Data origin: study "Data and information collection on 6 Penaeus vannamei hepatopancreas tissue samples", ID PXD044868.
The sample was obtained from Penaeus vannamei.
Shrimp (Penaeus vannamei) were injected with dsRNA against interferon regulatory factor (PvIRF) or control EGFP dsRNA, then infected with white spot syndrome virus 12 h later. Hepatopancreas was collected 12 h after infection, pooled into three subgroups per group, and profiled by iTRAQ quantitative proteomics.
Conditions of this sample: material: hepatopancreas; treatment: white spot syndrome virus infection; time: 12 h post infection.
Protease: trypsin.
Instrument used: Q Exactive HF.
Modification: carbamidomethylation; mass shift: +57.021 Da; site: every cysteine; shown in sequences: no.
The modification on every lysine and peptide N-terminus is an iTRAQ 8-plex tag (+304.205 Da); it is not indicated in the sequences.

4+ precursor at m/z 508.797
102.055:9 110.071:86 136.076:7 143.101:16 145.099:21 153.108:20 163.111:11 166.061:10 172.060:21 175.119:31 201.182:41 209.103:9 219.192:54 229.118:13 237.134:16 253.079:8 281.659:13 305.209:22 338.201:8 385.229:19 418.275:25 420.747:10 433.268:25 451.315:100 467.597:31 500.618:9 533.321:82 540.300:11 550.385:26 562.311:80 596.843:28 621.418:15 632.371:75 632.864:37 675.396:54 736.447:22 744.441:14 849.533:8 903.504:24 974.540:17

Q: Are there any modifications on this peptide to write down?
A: The answer is no.

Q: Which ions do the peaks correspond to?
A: 102.055 = imm(E) | 110.071 = imm(H) | 175.119 = y1 | 305.209 = tag ion | 385.229 = b4++ | 418.275 = y4++ | 420.747 = b5++ | 467.597 = y9+++ | 500.618 = y10+++ | 533.321 = b2 | 540.300 = y6++ | 596.843 = y7++ | 632.371 = y8++

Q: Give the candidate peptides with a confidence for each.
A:
  LDVHAIEDLKDR - almost certain

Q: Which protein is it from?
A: Alanine--tRNA ligase (C7M84_024675, A0A3R7PZK5), residues 495 to 506.

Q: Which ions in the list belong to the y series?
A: y1, y4, y6, y7, y8, y9 and y10.

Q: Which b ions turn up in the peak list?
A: b2, b4 and b5.